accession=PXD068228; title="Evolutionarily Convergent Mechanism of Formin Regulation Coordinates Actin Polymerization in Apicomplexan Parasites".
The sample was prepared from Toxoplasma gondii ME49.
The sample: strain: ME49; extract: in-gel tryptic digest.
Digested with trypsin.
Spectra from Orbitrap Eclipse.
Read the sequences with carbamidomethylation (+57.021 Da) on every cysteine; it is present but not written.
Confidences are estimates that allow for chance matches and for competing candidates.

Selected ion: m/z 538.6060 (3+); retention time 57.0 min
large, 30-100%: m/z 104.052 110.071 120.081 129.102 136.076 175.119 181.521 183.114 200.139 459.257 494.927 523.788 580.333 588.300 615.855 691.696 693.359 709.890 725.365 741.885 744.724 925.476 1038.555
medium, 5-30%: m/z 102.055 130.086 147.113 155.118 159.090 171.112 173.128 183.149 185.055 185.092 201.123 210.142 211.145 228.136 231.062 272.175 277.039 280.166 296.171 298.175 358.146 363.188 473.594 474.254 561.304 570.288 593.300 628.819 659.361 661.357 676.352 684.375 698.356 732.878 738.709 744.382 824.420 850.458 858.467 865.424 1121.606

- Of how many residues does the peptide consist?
  14 residues long.

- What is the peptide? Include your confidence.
  MPSIM(ox)LTVHEPNTK
Assignment confidence: firm

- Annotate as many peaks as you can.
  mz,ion
102.055,immonium E
104.052,immonium M
110.071,immonium H
129.102,y1-H2O
130.086,y1-NH3
147.113,y1
280.166,internal PSI-H2O
298.175,internal PSI
363.188,y6^2
459.257,y4
494.927,y13^3
561.304,y10-CH4SO^2
570.288,y5-H2O
588.300,y5
593.300,y10^2
661.357,y12-CH4SO^2
693.359,y12^2
709.890,y13-CH4SO^2
725.365,y6
732.878,y13-H2O^2
741.885,y13^2
824.420,y7
925.476,y8
1038.555,y9